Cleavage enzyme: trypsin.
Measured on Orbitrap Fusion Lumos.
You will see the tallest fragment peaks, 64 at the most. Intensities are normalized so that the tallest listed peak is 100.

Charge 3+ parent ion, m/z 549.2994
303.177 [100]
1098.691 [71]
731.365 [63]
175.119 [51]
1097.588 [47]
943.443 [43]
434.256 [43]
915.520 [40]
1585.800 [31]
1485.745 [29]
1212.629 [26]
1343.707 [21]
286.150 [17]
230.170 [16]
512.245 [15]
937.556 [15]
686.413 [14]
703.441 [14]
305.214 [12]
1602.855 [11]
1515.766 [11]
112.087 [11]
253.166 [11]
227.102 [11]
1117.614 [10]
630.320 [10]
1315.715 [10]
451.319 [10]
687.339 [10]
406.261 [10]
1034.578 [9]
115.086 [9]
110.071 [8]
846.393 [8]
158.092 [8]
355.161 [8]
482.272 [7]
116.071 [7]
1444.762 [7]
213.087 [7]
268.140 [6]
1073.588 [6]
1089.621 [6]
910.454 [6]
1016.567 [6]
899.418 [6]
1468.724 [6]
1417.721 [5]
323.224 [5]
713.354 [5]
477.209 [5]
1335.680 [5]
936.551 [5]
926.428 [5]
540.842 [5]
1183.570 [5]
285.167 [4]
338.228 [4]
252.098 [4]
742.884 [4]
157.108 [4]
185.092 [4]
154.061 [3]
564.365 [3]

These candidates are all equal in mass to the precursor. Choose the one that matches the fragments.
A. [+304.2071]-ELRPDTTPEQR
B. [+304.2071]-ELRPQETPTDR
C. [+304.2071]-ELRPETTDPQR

Select A ([+304.2071]-ELRPDTTPEQR). For the b and y ions, the match counts are 13 for A, 6 for B and 8 for C.

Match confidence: very high
Fragment ions:
| m/z | ion |
|---|---|
| 112.087 | imm(R-NH3) |
| 157.108 | y1-H2O |
| 158.092 | y1-NH3 |
| 175.119 | y1 |
| 185.092 | internal PD-CO |
| 213.087 | internal PD |
| 227.102 | internal PE |
| 285.167 | y2-H2O |
| 286.150 | y2-NH3 |
| 303.177 | y2 |
| 305.214 | tag ion |
| 355.161 | internal PEQ |
| 406.261 | a1 |
| 434.256 | b1 |
| 482.272 | internal LRPD |
| 512.245 | y4-NH3 |
| 630.320 | y5 |
| 686.413 | b3-NH3 |
| 703.441 | b3 |
| 713.354 | y6-H2O |
| 731.365 | y6 |
| 846.393 | y7 |
| 915.520 | b5 |
| 926.428 | y8-NH3 |
| 943.443 | y8 |
| 1016.567 | b6 |
| 1089.621 | a7 |
| 1117.614 | b7 |
| 1212.629 | y10 |
| 1315.715 | a9 |
| 1343.707 | b9 |